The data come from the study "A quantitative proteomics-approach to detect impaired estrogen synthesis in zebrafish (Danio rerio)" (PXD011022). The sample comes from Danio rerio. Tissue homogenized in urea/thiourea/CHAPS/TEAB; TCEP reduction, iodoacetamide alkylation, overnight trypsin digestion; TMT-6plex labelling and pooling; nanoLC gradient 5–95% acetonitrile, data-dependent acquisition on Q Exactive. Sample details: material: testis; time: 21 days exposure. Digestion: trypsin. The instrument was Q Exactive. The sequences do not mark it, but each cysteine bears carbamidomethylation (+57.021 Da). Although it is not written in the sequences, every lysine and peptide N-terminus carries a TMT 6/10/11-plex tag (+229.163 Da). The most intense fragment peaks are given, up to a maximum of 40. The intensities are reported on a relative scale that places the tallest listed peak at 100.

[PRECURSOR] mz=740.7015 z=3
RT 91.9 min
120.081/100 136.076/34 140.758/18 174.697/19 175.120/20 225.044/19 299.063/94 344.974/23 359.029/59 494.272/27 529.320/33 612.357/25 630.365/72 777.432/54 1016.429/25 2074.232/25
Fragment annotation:
- F immonium, 120.081
- Y immonium, 136.076
- y1+, 175.120
- y4+, 494.272
- b3+, 529.320
- b4-H2O+, 612.357
- b4+, 630.365
- b5+, 777.432
- y8+, 1016.429
Peptide matches:
#1 GLETFSQLVYEDDYGVR [strong, 90%]
Modifications: only the fixed ones
Elemental formula: C97[13C]4H151N22[15N]O33
Mass error: -5.5 ppm
Bonds covered: 6 of 16
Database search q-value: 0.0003
Protein: Beta-hexosaminidase (hexb, A0A8M2BJ34)
Residues: 153-169
Organism: Danio rerio
Stretches of unproven order: G1-E3, S6-V9, Y10-D13, Y14-V16